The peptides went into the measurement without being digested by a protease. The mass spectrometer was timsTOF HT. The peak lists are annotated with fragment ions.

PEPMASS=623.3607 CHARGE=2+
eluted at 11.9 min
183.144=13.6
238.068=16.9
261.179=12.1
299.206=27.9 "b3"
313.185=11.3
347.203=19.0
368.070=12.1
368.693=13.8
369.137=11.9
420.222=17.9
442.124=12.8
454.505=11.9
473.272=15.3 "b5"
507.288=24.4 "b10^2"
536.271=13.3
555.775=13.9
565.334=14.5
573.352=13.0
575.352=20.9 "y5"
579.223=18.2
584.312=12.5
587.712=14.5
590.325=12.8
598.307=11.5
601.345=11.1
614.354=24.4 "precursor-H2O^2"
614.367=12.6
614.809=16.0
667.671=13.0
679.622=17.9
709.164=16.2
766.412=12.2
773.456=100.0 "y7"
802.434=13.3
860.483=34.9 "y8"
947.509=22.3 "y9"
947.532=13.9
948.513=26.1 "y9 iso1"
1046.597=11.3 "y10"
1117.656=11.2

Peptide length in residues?
Length: 12 residues.

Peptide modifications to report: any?
The answer is no.

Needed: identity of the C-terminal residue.
Threonine, symbol T.

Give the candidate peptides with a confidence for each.
KAVSSPTVSRLT
How sure: 99%

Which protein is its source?
Tubulin polymerization-promoting protein (Tppp, Q7TQD2), residues 155 to 166.